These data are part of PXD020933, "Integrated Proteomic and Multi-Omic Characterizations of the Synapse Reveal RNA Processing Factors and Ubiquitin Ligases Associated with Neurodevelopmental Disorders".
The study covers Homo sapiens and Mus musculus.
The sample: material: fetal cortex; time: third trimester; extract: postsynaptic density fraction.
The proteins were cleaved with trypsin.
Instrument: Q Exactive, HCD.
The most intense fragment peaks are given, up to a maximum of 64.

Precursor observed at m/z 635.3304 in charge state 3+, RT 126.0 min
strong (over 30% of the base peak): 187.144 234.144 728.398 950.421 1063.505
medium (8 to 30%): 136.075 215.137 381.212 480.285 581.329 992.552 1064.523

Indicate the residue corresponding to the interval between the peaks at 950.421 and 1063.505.
Taking the difference yields 113.084, in agreement with leucine or isoleucine (L/I), residue mass 113.084.

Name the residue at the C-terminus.
Residue: lysine (K).

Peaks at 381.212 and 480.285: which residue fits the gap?
The gap amounts to 99.073; the matching residue is valine (V) at residue mass 99.068.

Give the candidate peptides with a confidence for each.
TLGVHPDDDLLFTVFSK (prob. 99%)

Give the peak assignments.
  187.144 a(2)
  728.398 y(6)
  950.421 b(9)
  1063.505 b(10)
  234.144 y(2)
  581.329 y(5)
  381.212 y(3)
  480.285 y(4)
  215.137 b(2)

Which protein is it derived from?
Plexin-A4 (PLXNA4, Q9HCM2, Homo sapiens), residues 325 to 341.

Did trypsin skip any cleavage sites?
Zero missed sites.

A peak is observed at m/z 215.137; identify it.
For m/z 215.137, the assignment is b(2): the first 2 residues (TL), charge 1+.

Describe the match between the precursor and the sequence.
The calculated m/z comes out at 635.3315, for an error of -1.8 ppm.